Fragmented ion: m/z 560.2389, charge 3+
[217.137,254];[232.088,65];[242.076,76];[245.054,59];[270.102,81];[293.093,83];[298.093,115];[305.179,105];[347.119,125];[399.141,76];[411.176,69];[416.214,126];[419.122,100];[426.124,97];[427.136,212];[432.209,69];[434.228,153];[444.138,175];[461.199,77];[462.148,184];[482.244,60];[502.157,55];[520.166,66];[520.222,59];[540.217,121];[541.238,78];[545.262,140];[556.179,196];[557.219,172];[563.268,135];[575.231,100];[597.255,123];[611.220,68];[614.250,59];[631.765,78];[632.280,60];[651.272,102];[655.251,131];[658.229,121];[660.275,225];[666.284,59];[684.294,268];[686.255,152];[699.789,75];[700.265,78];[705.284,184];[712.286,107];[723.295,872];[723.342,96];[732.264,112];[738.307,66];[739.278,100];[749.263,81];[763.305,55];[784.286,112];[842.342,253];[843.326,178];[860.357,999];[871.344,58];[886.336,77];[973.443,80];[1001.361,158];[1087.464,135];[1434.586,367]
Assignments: y3 = 305.179, y4 = 434.228, y5 = 563.268, y6 = 723.295, y7 = 860.357, y8 = 973.443, y11^2 = 631.765, y12^2 = 660.275, y13 = 1434.586, b13^2 = 738.307, y4-18 = 416.214, y5-18 = 545.262, y6-18 = 705.284, y7-18 = 842.342, y7-17 = 843.326, y12-18^2 = 651.272, b11-18^2 = 614.250, a2 = 217.137, DGSS internal = 347.119, C(cam)EE internal = 419.122, HC(cam)EE internal = 556.179
Best candidate: MIDGSSDIHC(cam)EETGK (secure)
PTMs: carbamidomethylation on C10 | Elemental formula: C66H107N19O28S2 | Calculated monoisotopic mass: 1677.6974 Da | Error: -1.5 ppm | Explained intensity: 52% | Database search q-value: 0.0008 | Order not shown by the fragments: M1-I2, S5-D7, G14-K15

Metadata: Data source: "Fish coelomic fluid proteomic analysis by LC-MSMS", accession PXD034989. The study characterises the proteome of rainbow trout coelomic fluid and looks for proteins that explain why salmonid eggs stay viable after ovulation. Coelomic fluid from three salmonid species was compared with ovarian fluid from non-salmonid fishes. Rainbow trout coelomic fluid was also fractionated by gel filtration and anion exchange, and the fractions that preserved egg viability were analysed. The peptides result from digestion with trypsin. What were the spectra measured on? timsTOF Pro.